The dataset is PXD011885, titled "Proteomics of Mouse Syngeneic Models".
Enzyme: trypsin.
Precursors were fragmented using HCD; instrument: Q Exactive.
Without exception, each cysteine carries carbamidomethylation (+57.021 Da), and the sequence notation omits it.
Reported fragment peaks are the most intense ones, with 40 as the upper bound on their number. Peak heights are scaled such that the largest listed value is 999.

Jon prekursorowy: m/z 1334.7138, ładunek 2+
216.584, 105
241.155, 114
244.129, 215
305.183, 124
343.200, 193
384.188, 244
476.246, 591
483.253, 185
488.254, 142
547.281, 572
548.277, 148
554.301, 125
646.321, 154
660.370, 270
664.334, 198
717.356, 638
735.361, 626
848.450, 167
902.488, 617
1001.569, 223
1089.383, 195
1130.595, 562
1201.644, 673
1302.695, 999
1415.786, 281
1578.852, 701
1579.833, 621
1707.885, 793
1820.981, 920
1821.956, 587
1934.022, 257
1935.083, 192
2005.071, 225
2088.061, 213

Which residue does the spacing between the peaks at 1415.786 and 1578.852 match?
Observed difference: 163.066. Matching residue: tyrosine (Y). Residue mass: 163.063.

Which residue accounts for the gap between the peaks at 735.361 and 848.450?
The step is 113.089; leucine or isoleucine (L/I) has residue mass 113.084 and matches it.

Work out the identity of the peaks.
- y13, 1302.70
- y17, 1820.98
- y16, 1707.89
- y15, 1578.85
- y12, 1201.64
- b8-18, 717.36
- b8, 735.36
- y9, 902.49
- y5, 476.25
- y6, 547.28
- y11, 1130.60
- y14, 1415.79
- y7, 660.37
- y18, 1934.02
- y19, 2005.07
- y10, 1001.57
- b3, 244.13
- b7, 664.33
- b4, 343.20
- b9, 848.45
- b7-18, 646.32
- b5-18, 488.25
- y3, 305.18

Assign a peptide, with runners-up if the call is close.
1. TAAVYSAAILEYLTAEVLELAGNASK (confidence 99%)

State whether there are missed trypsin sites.
It has none.

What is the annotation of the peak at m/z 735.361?
The peak at m/z 735.361 is the ion b8, which here means the first 8 residues (TAAVYSAA), charge 1+.

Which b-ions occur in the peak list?
b3, b4, b7, b8 and b9.

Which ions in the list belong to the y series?
y3, y5, y6, y7, y9, y10, y11, y12, y13, y14, y15, y16, y17, y18 and y19.